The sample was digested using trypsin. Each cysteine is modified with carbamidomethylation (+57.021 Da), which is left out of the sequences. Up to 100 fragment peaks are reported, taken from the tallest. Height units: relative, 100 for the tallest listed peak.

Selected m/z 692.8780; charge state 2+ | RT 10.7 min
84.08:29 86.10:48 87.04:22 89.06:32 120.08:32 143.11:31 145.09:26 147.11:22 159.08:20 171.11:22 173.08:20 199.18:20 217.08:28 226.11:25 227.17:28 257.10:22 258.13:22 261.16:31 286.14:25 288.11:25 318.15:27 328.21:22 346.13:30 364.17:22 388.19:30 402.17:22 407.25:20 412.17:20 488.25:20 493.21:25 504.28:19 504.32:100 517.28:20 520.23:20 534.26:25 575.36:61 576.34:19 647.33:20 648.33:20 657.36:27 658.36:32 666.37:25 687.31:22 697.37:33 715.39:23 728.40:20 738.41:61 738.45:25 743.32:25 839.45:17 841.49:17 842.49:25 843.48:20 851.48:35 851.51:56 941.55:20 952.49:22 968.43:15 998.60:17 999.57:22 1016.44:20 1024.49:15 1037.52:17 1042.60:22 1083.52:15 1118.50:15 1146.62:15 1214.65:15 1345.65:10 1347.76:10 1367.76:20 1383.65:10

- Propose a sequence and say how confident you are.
  GLDTFLYAPFLK [almost certain, 99%]

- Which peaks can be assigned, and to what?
  imm. L/I	86.10
imm. F	120.08
b3	286.14
y4	504.32
b5	534.26
y5	575.36
y6	738.41
y7	851.51
y10	1214.65